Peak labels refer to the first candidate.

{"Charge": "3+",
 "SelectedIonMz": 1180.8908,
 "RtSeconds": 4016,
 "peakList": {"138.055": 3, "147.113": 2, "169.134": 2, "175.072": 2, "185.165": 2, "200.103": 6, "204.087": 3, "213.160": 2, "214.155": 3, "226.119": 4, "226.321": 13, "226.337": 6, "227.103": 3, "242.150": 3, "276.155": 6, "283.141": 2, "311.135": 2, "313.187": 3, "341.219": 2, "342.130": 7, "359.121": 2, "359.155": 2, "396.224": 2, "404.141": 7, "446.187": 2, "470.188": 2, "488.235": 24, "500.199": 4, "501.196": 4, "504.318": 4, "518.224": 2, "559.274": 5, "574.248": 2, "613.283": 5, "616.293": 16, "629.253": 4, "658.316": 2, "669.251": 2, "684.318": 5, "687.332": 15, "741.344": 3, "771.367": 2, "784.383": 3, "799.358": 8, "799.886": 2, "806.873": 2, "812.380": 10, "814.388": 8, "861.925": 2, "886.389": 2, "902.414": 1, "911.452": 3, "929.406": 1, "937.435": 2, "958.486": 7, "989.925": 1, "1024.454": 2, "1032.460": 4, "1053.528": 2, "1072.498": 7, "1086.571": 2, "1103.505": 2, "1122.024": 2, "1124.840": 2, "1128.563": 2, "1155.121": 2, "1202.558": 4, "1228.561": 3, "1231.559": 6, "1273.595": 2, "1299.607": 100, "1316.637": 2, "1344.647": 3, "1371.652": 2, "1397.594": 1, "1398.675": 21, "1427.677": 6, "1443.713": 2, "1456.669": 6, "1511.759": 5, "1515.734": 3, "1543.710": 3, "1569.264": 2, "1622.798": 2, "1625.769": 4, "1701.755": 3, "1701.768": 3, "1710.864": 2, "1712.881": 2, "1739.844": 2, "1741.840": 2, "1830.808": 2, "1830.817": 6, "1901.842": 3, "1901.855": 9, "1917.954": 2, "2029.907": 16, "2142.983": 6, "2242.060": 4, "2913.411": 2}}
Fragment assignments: y1 at 147.113; y2 at 276.155; y4 at 488.235; y5 at 559.274; y6 at 616.293; y7 at 687.332; y10 at 958.486; y12 at 1202.558; y13 at 1299.607; y14 at 1398.675; y15 at 1511.759; y17 at 1710.864; y27(2+) at 1371.652; y31(2+) at 1569.264; b2 at 175.072; b4 at 404.141; b5 at 501.196; b6 at 629.253; b8 at 799.358; b9 at 886.389; b12 at 1228.561; b14 at 1456.669; b15 at 1543.710; b17 at 1701.768; b18 at 1830.808; b19 at 1901.842; b20 at 2029.907; b21 at 2142.983; b22 at 2242.060; b28(2+) at 1427.677; y16-NH3 at 1622.798; y18-H2O(2+) at 911.452; b7-NH3 at 669.251; a8 at 771.367; int(IV-CO) at 185.165; int(AQ) at 200.103; int(IV) at 213.160; int(QI-CO) at 214.155; int(PQ) at 226.119; int(PE) at 227.103; int(QI) at 242.150; int(PQG) at 283.141; int(AQI) at 313.187; int(QIV) at 341.219; int(PED) at 342.130; int(SAEA) at 359.155; int(PQGL) at 396.224; int(PEDSA) at 500.199; int(PEDSAL) at 613.283
Potential peptides:
1) SSDNPQGLSEGRVESSAEAQIVPEDSALAGAPDEK (99%)
Modifications: none
Formula: C145H234N42O61
Precursor mass error: +0.2 ppm
Intensity explained: 68%
Cleavages seen: 23 of 34
Protein match: Microtubule-associated protein (Map2, A0A8I6GHK9)
Position in protein: 258-292

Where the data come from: Sample from Rattus norvegicus. Sample conditions: strain: Brown Norway; material: visual cortex. Enzymatic digestion was performed using trypsin. The instrument in this experiment was Orbitrap Exploris 480.